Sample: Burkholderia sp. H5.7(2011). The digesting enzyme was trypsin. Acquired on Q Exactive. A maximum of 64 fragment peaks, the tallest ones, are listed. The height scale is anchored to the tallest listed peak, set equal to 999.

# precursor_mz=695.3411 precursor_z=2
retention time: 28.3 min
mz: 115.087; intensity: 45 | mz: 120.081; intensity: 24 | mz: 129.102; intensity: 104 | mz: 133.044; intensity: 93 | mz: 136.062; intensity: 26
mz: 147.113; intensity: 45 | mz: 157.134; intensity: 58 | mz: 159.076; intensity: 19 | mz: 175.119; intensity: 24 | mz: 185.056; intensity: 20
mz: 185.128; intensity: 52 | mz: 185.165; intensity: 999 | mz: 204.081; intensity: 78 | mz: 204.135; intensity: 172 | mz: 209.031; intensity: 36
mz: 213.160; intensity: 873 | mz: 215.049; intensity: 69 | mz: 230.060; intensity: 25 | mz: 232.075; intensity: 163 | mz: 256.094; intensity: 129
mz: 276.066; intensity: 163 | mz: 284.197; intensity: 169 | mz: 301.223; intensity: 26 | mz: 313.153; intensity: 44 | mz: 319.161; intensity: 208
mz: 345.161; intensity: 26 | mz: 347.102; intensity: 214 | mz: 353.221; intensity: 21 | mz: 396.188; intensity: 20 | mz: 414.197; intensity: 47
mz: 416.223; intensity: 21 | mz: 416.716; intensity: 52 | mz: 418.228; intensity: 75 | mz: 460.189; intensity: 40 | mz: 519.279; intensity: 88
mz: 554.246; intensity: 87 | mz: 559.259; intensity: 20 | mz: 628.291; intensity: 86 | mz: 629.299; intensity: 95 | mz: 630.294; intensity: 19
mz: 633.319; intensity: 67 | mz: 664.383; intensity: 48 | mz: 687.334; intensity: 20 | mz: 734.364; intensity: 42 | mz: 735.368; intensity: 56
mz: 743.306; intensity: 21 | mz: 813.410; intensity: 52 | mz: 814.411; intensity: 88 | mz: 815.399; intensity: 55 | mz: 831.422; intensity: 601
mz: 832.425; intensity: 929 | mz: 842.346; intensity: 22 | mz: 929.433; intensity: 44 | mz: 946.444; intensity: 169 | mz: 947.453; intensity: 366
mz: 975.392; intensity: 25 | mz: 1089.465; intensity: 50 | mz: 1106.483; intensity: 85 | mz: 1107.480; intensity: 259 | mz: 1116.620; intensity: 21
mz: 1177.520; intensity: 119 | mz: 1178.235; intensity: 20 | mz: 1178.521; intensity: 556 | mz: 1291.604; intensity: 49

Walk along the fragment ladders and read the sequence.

Precursor neutral mass is 1388.668 Da (m/z 695.3411, charge state 2+).

y ions read from the C-terminal end; the starting point is water plus a proton (19.018):
y1 147.113: +128.095 = K
y2 204.135: +57.022 = G
y3 319.161: +115.026 = D
y4 418.228: +99.067 = V
y5 519.279: +101.051 = T
y6 633.319: +114.040 = N
y7 734.364: +101.045 = T
y8 831.422: +97.058 = P
y9 946.444: +115.022 = D
y10 1106.483: +160.039 = C(+57.02)
y11 1177.520: +71.037 = A
From the end of the y ladder to the whole peptide (MH+): 212.15 = a gap that may be L/I + V (this step gives no order)

The b-ion series, read from the N-terminus, with a start of 1.007 (one proton):
b2 213.160: +212.153 = a gap that may be L/I + V (this step gives no order)
b3 284.197: +71.037 = A
b5 559.259: +275.062 = a gap that may be C(+57.02) + D (this step gives no order)

From these steps alone: (212.153 Da)AC(+57.02)DPTNTVDGK.

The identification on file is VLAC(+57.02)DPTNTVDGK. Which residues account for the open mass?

Gap 212.153 -> VL (212.152)
Total: 1388.661 Da calculated, 1388.668 Da from the precursor.

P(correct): 0.99
What each peak is:
147.11 y(1)
204.14 y(2)
319.16 y(3)
418.23 y(4)
519.28 y(5)
633.32 y(6)
734.36 y(7)
831.42 y(8)
946.44 y(9)
1106.48 y(10)
1177.52 y(11)
213.16 b(2)
284.20 b(3)
559.26 b(5)
129.10 y(1)-18
813.41 y(8)-18
929.43 y(9)-17
1089.47 y(10)-17
185.17 a(2)
157.13 internal-LA-28
185.13 internal-LA
204.08 internal-AC(+57.02)-28
232.08 internal-AC(+57.02)
276.07 internal-C(+57.02)D
313.15 internal-PTN
345.16 internal-LAC(+57.02)
347.10 internal-AC(+57.02)D
414.20 internal-PTNT
460.19 internal-LAC(+57.02)D
628.29 internal-PTNTVD
133.04 imm. C(cam)